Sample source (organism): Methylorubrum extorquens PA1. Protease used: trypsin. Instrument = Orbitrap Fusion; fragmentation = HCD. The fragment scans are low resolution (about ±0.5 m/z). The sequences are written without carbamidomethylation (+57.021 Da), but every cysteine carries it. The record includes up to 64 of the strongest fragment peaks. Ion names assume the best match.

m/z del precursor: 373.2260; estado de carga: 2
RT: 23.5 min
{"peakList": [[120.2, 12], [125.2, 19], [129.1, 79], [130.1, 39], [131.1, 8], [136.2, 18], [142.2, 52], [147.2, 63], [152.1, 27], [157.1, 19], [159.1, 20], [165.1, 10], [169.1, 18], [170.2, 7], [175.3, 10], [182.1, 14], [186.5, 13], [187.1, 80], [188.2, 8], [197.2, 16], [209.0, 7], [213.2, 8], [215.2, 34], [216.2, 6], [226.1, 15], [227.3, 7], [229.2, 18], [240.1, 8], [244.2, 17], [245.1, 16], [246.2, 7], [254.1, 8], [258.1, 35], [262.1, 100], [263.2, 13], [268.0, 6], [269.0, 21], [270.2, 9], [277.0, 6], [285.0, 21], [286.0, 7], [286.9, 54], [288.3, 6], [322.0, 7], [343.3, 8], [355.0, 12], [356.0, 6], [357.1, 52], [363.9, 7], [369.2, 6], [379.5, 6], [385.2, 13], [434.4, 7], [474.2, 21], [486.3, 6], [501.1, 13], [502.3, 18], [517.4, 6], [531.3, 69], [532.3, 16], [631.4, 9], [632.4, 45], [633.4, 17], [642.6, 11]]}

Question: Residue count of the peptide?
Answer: The peptide has 7 residues.

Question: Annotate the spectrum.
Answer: y(1) +K at 147.2 | y(2) +D at 262.1 | y(4) +VI at 474.2 | y(5) +G at 531.3 | y(6) +T at 632.4 | b(2) +LT at 215.2 | y(1)-H2O at 129.1 | b(2)-H2O at 197.2 | b(3)-H2O at 254.1 | a(2) at 187.1 | a(4) at 343.3 | a(3) or y(2)-H2O at 244.2 | y(5) iso1 at 532.3 | y(6) iso1 at 633.4

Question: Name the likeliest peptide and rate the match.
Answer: LTGVIDK
Chance of being right: 0.98

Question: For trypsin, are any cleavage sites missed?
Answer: No, none.

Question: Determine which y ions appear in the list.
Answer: y1, y2, y4, y5 and y6.

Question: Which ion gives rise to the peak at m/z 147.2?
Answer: The signal at m/z 147.2 corresponds to y(1), namely the last residue (K), charge 1+.